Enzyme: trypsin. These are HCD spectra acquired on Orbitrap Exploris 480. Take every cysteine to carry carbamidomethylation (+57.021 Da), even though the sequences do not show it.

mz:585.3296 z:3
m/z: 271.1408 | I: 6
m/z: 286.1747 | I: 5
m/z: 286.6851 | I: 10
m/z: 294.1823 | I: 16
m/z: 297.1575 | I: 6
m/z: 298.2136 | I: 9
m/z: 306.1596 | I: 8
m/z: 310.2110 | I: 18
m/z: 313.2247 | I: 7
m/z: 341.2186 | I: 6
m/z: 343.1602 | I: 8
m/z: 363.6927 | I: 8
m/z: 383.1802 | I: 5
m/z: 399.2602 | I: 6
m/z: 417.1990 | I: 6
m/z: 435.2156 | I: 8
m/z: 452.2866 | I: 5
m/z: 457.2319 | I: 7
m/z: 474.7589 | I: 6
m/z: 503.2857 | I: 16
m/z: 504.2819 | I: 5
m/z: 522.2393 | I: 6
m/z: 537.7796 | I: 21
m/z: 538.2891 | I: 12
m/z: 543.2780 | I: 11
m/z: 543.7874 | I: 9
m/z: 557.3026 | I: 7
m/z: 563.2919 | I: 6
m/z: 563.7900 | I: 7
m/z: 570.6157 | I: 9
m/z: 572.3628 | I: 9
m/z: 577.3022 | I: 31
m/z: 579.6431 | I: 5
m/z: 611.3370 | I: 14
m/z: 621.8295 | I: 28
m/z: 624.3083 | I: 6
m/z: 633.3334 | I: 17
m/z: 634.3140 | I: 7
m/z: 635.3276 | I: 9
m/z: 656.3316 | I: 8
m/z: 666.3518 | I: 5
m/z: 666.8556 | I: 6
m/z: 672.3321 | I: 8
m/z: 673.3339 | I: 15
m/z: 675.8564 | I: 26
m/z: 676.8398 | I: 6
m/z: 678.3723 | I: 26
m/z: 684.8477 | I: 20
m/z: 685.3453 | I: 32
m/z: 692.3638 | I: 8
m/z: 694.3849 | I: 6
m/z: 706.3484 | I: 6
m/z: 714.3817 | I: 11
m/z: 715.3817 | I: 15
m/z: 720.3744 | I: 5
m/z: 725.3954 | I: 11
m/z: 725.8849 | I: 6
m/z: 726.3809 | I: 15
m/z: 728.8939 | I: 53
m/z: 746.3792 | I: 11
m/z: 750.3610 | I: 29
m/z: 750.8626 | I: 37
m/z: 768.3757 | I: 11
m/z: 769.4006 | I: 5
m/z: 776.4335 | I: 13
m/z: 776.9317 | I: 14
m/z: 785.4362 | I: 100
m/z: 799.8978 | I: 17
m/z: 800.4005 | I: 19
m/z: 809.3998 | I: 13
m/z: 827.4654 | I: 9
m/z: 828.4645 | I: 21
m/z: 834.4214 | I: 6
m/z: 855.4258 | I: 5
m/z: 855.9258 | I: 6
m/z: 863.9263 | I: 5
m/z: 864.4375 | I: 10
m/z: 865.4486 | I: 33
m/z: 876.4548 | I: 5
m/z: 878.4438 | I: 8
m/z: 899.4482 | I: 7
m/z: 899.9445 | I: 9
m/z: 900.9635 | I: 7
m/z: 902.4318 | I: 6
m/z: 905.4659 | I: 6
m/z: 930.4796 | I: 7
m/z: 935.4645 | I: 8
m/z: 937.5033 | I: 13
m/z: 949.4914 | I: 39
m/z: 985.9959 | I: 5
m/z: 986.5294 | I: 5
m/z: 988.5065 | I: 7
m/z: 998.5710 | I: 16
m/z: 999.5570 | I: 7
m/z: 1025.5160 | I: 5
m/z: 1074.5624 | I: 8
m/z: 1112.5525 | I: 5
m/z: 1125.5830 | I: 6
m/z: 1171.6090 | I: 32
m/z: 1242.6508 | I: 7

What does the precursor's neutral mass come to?
With 1.00728 as the proton mass, (m/z − 1.00728) × 3 = 1752.967 Da.

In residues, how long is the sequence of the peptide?
The peptide has 16 residues.

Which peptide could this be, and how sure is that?
AILTIAPHKDLESAFK [very likely, 90%]

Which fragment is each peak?
286.17 [int(TIA)] | 294.18 [y(2)] | 298.21 [b(3)] | 306.16 [int(APH)] | 399.26 [b(4)] | 537.78 [y(9)^2] | 577.30 [y(10)-H2O^2] | 621.83 [y(11)^2] | 678.37 [y(12)^2] | 694.38 [y(6)] | 720.37 [y(13)-NH3^2] | 728.89 [y(13)^2] | 776.43 [y(14)-H2O^2] | 776.93 [y(14)-NH3^2] | 785.44 [y(14)^2] | 809.40 [y(7)] | 937.50 [y(8)] | 1074.56 [y(9)] | 1171.61 [y(10)] | 1242.65 [y(11)]

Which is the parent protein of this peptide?
Zinc-binding protein (carG, Q50888), residues 97 to 112 (other genes whose proteins hold it: 1).

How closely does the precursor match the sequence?
Using the theoretical m/z of 585.3331, one obtains an error of -6.0 ppm.

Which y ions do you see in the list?
y2, y6, y7, y8, y9, y10, y11, y12, y13 and y14.